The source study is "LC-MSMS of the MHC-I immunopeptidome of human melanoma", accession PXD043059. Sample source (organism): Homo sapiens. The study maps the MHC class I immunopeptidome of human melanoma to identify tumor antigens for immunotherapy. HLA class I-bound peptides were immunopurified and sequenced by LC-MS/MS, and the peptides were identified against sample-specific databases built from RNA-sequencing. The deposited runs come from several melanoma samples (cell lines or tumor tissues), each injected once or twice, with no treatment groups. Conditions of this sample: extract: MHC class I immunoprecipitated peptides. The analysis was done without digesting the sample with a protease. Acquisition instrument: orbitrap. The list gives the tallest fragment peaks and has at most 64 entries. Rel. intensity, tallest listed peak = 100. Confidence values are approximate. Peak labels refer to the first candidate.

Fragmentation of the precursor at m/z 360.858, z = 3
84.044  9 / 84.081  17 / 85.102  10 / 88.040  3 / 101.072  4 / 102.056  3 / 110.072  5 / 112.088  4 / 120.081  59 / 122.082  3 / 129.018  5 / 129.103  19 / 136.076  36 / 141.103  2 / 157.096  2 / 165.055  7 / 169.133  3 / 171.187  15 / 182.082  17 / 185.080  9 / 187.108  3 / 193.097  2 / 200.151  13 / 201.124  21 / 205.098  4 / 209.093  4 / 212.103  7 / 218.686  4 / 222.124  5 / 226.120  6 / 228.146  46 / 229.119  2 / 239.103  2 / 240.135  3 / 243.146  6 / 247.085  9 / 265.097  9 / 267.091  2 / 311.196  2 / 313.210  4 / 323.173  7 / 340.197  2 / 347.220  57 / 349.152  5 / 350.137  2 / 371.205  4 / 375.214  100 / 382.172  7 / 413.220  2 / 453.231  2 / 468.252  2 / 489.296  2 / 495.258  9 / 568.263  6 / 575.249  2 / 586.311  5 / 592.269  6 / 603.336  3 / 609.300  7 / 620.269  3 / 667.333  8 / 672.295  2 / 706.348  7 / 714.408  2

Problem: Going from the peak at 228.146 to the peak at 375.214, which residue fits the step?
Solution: The interval measures 147.068 and matches phenylalanine (F), residue mass 147.068.

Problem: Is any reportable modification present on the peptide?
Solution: None.

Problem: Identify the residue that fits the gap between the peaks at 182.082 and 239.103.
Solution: gap=57.021; residue=glycine (G); residue mass=57.021

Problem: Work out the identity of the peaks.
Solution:
- 84.044: Q-17 immonium
- 84.081: K-17 immonium
- 101.072: Q immonium
- 112.088: R-17 immonium
- 120.081: F immonium
- 136.076: Y immonium
- 182.082: y1
- 200.151: a2
- 212.103: internal PN
- 228.146: b2
- 239.103: y2
- 243.146: internal NK
- 340.197: internal PNK
- 347.220: a3
- 349.152: y3-18
- 350.137: y3-17
- 371.205: internal NKQ
- 375.214: b3
- 413.220: b7-17^2
- 495.258: y4
- 586.311: b5
- 592.269: y5-17
- 609.300: y5
- 706.348: y6
- 714.408: b6

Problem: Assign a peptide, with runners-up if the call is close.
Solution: RAFPNKQGY (0.99)